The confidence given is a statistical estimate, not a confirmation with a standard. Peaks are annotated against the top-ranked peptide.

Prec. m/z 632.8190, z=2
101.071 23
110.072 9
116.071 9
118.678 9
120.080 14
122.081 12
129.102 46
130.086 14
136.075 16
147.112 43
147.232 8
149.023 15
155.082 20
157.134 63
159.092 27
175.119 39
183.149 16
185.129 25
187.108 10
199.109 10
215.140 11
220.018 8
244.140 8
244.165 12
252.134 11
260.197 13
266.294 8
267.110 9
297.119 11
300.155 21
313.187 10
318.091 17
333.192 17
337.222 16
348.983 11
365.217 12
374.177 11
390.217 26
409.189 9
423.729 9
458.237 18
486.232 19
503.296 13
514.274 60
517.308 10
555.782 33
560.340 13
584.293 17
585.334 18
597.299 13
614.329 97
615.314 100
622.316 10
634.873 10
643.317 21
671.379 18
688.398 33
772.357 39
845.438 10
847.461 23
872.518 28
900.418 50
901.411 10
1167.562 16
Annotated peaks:
101.071  imm. Q
155.082  b2
175.119  y1
252.134  b3
337.222  a4
365.217  b4
514.274  y5
555.782  y10++
584.293  y11++
622.316  b6
643.317  y6
772.357  y7
900.418  y8
1167.562  y11
Assignment: PGPLQEEPGGQR
Posterior probability: 99%
Precursor error: +2.1 ppm; Intensity explained: 27%; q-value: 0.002; Observed mass: 1263.623 Da

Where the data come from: Taxon: Marchantia polymorpha. Recorded for this sample: run type: fraction series; material: thallus with rhizoids; pooled conditions: Tak-1, Tak-2, Mpfer-1, Mpmri-1; extract: strong cation exchange fractionation; fraction: SCX fraction 6. Enzyme: trypsin. Instrument and fragmentation method: Q Exactive Plus, HCD.